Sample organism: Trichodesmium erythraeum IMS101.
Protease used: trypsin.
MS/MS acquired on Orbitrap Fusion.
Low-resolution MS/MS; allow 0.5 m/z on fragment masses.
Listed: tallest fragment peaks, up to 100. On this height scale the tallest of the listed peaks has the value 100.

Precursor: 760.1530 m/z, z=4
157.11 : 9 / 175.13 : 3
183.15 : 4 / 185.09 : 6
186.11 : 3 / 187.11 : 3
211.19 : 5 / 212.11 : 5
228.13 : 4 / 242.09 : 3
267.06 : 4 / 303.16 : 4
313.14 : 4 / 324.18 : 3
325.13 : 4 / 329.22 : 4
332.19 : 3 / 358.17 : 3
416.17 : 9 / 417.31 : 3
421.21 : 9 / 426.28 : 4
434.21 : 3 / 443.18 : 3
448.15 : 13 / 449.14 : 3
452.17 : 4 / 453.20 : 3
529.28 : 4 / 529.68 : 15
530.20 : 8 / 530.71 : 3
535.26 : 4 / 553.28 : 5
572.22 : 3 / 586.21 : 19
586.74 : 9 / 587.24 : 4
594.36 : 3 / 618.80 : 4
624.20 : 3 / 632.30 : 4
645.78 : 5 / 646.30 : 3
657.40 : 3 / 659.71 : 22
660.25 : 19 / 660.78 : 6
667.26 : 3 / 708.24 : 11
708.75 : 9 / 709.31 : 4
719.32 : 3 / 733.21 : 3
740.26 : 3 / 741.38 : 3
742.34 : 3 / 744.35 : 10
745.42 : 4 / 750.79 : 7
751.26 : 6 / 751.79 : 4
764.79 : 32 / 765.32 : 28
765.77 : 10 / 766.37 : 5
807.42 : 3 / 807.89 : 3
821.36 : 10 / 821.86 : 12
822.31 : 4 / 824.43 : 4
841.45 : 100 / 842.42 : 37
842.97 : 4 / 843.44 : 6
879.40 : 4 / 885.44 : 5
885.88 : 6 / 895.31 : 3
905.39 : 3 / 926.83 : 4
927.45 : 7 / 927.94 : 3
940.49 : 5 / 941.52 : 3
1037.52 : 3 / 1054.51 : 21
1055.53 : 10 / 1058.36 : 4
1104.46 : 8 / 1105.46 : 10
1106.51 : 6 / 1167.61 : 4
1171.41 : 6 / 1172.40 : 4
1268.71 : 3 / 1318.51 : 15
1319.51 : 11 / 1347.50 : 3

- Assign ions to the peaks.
  - y7, 841.45
- y7 iso1, 842.42
- b13^2, 764.79
- b11^2, 659.71
- y9, 1054.51
- b10^2, 586.21
- b9^2, 529.68
- b11, 1318.51
- b8^2, 448.15
- b14^2, 821.86
- b11 iso1, 1319.51
- b12^2, 708.24
- y9 iso1, 1055.53
- y6, 744.35
- y7^2, 421.21
- y1-H2O, 157.11
- y3, 416.17
- b10, 1171.41
- y8, 940.49
- b15^2, 885.44
- y4, 529.28
- b2, 267.06
- y6 iso1, 745.42
- y2, 303.16
- y10, 1167.61
- b10 iso1, 1172.40
- y7-NH3, 824.43
- b9, 1058.36
- b7-H2O, 740.26
- y1, 175.13
- b3, 324.18
- y5, 657.40
- y9-NH3, 1037.52
- y8 iso1, 941.52
- b8, 895.31
- y11, 1268.71
- y3 iso1, 417.31

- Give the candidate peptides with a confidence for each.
  HEGEGTFHYLFPLLQTLNVPSQLIQR
Assignment confidence: 99%

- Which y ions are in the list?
  y1, y2, y3, y4, y5, y6, y7, y8, y9, y10 and y11.

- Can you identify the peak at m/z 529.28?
  The signal at m/z 529.28 corresponds to y4, namely the last 4 residues (LIQR), charge 1+.